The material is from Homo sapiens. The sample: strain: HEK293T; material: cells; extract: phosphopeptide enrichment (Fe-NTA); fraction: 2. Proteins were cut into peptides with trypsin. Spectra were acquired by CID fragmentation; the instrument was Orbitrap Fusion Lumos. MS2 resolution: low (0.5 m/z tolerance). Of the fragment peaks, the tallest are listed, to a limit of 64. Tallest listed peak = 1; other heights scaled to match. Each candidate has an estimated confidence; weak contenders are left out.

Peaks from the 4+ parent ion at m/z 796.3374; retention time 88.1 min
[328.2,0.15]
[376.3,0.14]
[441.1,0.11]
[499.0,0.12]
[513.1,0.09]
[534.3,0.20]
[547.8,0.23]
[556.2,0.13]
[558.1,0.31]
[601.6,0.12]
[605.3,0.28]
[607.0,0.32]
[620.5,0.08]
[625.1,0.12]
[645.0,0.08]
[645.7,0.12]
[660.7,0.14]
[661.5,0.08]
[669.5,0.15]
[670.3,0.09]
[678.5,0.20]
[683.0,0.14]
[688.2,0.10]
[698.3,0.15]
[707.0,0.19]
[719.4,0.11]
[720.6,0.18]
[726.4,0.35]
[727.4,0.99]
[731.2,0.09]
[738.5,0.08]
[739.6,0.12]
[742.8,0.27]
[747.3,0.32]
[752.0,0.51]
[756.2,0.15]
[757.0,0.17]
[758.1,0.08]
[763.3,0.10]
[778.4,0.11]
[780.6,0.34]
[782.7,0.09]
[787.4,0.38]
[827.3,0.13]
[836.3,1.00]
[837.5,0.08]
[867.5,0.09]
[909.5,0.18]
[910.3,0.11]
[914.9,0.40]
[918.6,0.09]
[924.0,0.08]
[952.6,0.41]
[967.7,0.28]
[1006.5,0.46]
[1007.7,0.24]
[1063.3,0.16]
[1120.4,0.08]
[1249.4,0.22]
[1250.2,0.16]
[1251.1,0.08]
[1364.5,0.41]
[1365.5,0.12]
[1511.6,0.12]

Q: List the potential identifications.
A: (ac)-ADVLDLHEAGGEDFAM(ox)DEDGDES(ph)IHK(tmt) - 99%

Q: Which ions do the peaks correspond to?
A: 836.3 is y12++ | 727.4 is y10++ | 752.0 is y11-H3PO4++ | 1006.5 is b9 | 952.6 is y23+++ | 1364.5 is b13 | 914.9 is y22+++ | 726.4 is y17+++ | 747.3 is b14-H2O++ | 607.0 is y13+++ | 605.3 is y8++ | 967.7 is y14++ | 547.8 is y7++ | 678.5 is y10-H3PO4++ | 1063.3 is b10 | 328.2 is b3 | 756.2 is b14++ | 669.5 is b6 | 376.3 is y1 | 683.0 is b13++ | 556.2 is b5 | 1511.6 is b14 | 499.0 is y7-H3PO4++ | 1365.5 is b13 13C | 441.1 is b4 | 778.4 is a7 | 513.1 is y2 | 918.6 is y14-H3PO4++ | 1120.4 is b11

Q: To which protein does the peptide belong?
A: RNA-binding protein 8A (RBM8A, Q9Y5S9), residues 2 to 27.